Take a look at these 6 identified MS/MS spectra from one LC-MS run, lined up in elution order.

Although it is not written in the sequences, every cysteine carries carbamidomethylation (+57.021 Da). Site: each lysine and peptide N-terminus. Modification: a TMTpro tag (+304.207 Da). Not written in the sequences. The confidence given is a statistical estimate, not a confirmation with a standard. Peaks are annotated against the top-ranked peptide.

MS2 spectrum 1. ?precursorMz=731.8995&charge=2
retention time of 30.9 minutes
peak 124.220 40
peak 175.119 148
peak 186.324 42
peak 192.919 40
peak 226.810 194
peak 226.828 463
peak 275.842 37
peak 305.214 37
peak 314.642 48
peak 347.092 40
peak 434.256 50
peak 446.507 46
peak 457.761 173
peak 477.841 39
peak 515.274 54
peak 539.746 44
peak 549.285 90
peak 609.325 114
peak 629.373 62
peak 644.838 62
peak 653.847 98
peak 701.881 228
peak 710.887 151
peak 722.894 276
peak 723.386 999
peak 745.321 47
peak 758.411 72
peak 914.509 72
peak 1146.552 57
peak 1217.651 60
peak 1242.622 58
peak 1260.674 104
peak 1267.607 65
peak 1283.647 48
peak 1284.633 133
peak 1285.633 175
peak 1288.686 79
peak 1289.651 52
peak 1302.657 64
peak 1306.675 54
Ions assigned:
175.12	y1
305.21	intact tag
434.26	b1
457.76	y8^2
515.27	y9^2
549.29	b2
609.33	b8^2
629.37	y6
644.84	b9^2
722.89	prec-18^2
723.39	prec-17^2
758.41	y7
914.51	y8
1217.65	b8
1288.69	b9
Match: EDREAQLAAR (high)
Molecular formula: C54[13C]7H104N18[15N]2O21
Precursor mass error: -1.1 ppm
Observed mass: 1461.784 Da
Residues the ladder does not order: A5-A8

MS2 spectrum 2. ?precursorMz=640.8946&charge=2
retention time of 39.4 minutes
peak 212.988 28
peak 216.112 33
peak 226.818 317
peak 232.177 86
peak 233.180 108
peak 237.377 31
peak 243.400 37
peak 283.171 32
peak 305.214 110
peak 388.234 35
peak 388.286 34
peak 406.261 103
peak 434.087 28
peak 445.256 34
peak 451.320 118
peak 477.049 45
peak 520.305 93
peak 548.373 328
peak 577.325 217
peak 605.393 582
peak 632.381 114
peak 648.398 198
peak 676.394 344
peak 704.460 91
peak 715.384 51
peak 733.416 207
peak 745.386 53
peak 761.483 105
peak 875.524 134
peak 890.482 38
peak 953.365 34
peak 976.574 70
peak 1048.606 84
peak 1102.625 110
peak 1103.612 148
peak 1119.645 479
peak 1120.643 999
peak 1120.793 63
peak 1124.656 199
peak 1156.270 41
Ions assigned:
305.21	intact tag
406.26	b1
451.32	y1
520.31	b2
548.37	y2
577.33	b3
605.39	y3
632.38	prec-17^2
648.40	a4
676.39	b4
704.46	y4
733.42	b5
761.48	y5
875.52	y6
Match: TNGVGPK (high)
Molecular formula: C44[13C]14H99N11[15N]4O16
Precursor mass error: +0.1 ppm
Observed mass: 1279.775 Da
Residues the ladder does not order: none

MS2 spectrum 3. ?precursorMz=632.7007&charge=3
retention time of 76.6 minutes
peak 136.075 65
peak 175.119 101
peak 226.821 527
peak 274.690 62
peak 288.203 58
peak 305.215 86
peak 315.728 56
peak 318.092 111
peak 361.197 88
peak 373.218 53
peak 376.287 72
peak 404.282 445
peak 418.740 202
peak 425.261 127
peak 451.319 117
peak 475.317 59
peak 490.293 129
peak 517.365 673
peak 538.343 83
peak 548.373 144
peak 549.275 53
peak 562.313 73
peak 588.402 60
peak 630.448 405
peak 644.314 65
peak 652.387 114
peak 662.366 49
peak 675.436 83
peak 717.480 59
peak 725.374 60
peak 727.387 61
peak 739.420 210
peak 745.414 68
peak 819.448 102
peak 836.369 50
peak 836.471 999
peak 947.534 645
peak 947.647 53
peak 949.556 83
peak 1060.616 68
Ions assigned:
175.12	y1
288.20	y2
305.22	intact tag
318.09	internal SDD
376.29	a1
404.28	b1
418.74	y7^2
425.26	y3
517.37	b2
538.34	y4
549.28	internal PSNIH
630.45	b3
652.39	y5
717.48	b4
739.42	y6
819.45	y7-17
836.47	y7
947.53	b6
949.56	y8
1060.62	b7
Match: VLLSDDLPSNIHLR (high)
Molecular formula: C78[13C]7H143N21[15N]2O25
Precursor mass error: +0.1 ppm
Observed mass: 1895.080 Da
Residues the ladder does not order: none

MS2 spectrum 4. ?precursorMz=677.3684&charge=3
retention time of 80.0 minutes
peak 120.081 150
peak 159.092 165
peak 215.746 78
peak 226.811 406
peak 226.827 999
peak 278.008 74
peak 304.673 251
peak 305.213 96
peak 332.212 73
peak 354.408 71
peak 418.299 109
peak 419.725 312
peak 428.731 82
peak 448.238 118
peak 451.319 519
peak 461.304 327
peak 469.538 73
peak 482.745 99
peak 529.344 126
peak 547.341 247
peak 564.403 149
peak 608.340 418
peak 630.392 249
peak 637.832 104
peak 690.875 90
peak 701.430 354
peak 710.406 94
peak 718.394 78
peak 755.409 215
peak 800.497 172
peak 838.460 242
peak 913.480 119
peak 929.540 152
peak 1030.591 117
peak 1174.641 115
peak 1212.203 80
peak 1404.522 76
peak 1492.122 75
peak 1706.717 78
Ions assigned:
120.08	imm. F
305.21	intact tag
461.30	b2
529.34	y4
608.34	b3
630.39	y5
701.43	y6
755.41	b4
800.50	y7
913.48	b6
929.54	y8
1030.59	y9
1174.64	y11
Match: GVM(ox)FTGSTEVATLLQR (high)
Molecular formula: C82[13C]7H149N21[15N]2O28S
Precursor mass error: -0.2 ppm
Observed mass: 2029.083 Da
Residues the ladder does not order: G1-V2, L13-R16

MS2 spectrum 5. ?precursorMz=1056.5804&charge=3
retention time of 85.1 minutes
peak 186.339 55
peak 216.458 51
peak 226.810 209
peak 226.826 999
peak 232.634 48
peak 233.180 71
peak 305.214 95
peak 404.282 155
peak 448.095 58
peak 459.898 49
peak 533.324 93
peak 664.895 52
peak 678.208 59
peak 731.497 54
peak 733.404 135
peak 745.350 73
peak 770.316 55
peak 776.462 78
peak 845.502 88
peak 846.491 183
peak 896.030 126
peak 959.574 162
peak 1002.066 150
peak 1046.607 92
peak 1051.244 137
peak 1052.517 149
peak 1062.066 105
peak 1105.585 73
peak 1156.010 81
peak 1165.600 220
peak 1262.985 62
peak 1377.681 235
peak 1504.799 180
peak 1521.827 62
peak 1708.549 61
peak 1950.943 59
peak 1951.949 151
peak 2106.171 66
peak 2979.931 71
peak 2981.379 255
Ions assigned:
305.21	intact tag
404.28	b1
533.32	b2
733.40	b4
845.50	b10^2
846.49	b5
896.03	b11^2
959.57	b6
1002.07	b13^2
1046.61	b7
1052.52	y9
1165.60	y10
1377.68	y12
Match: VEAEIISPNKTPDLPNFAETFAR (fairly high)
Molecular formula: C131[13C]14H229N31[15N]4O43
Precursor mass error: +1.1 ppm
Observed mass: 3166.719 Da
Residues the ladder does not order: A3-E4, P8-K10, P12-D13, P15-R23

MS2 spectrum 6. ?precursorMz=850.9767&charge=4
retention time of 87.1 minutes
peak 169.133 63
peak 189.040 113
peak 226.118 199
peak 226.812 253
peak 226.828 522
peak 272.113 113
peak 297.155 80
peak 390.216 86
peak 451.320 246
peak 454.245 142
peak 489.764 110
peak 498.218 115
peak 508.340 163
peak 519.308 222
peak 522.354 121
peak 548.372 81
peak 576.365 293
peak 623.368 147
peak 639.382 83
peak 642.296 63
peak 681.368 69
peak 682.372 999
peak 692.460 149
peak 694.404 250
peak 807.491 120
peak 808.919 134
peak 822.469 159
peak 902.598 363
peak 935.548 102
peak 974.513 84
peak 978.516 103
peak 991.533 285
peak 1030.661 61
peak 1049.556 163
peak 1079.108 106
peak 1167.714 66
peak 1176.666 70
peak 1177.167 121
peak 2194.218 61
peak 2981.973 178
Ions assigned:
297.16	internal PQA
451.32	y1
498.22	internal PVADD
519.31	b2
522.35	y2
682.37	b3
692.46	y4
902.60	y6
978.52	b6
1030.66	y7
1049.56	b7
1167.71	y8
1176.67	y19^2
1177.17	y19^2 iso1
Match: DVYPQAAPVADDVLVTFQHQPIGLAK (fairly high)
Molecular formula: C144[13C]14H248N34[15N]4O44
Precursor mass error: +2.6 ppm
Observed mass: 3399.878 Da
Residues the ladder does not order: D1-V2, P4-A6, P8-Q18, P21-I22, G23-L24

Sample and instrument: For digestion, trypsin was used. The mass spectrometer used for acquisition was Orbitrap Fusion Lumos.